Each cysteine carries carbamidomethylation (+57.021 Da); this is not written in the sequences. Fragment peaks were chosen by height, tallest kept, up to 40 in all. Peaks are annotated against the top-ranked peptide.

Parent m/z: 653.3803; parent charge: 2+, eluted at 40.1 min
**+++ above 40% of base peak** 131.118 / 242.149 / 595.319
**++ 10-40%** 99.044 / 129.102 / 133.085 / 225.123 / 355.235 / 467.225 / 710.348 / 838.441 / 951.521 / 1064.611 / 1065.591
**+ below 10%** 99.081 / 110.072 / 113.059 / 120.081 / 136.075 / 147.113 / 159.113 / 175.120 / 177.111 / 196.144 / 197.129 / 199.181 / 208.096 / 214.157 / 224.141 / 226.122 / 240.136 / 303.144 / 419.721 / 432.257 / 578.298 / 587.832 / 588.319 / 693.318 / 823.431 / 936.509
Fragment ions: 129.102: y1-H2O, 136.075: Y immonium, 147.113: y1, 214.157: a2, 224.141: b2-H2O, 225.123: b2-NH3, 242.149: b2, 355.235: b3, 419.721: y6++, 432.257: y3, 578.298: y4-NH3, 587.832: y9-H2O++, 588.319: y9-NH3++, 595.319: y4, 693.318: y5-NH3, 710.348: y5, 838.441: y6, 951.521: y7, 1064.611: y8
Leading candidate: LQLIKDYREK (almost certain)
Modified residues: none
Calculated mass: 1304.7452 Da
Share of listed intensity explained: 66%
Backbone bonds with an ion: 7 of 9
Species: Mus musculus

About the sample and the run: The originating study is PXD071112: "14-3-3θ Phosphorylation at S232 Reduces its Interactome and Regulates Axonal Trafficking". Organism of origin: Mus musculus. Recorded for this sample: material: cerebral cortex; genotype: Cre control; sex: female; time: 3 months of age; extract: anti-14-3-3θ immunoprecipitation. Cleaved with trypsin. The mass spectrometer used was LTQ Orbitrap Velos, with HCD as the fragmentation method.